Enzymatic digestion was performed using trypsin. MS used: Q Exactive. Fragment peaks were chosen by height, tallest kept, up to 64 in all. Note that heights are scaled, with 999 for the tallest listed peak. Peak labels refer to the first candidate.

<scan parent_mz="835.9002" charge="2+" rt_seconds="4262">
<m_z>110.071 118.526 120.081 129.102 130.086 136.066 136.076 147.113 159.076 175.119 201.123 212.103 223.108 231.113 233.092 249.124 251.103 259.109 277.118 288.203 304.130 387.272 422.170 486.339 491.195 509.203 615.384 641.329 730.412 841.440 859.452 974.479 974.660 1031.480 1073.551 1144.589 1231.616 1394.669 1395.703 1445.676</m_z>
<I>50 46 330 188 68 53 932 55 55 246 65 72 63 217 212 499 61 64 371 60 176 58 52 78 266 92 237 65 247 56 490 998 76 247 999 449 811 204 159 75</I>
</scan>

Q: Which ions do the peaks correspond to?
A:
175.12  y1 +R
288.20  y2 +L
387.27  y3 +V
486.34  y4 +V
615.38  y5 +E
730.41  y6 +D
859.45  y7 +E
974.48  y8 +D
1073.55  y9 +V
1144.59  y10 +A
1231.62  y11 +S
1394.67  y12 +Y
277.12  b2 +EF
841.44  y7-H2O
259.11  b2-H2O
422.17  b3-H2O
509.20  b4-H2O
249.12  a2
159.08  internal SA
223.11  internal YS-CO
233.09  internal YS-H2O
251.10  internal YS
120.08  imm(F)
136.08  imm(Y)

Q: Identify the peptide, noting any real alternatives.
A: EFYSAVDEDEVVLR
Probability correct: 99%

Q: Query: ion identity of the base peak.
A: The signal at m/z 1073.551 is annotated y9: the last 9 residues (VDEDEVVLR), charge 1+.

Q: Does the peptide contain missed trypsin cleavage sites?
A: Missed sites: 0.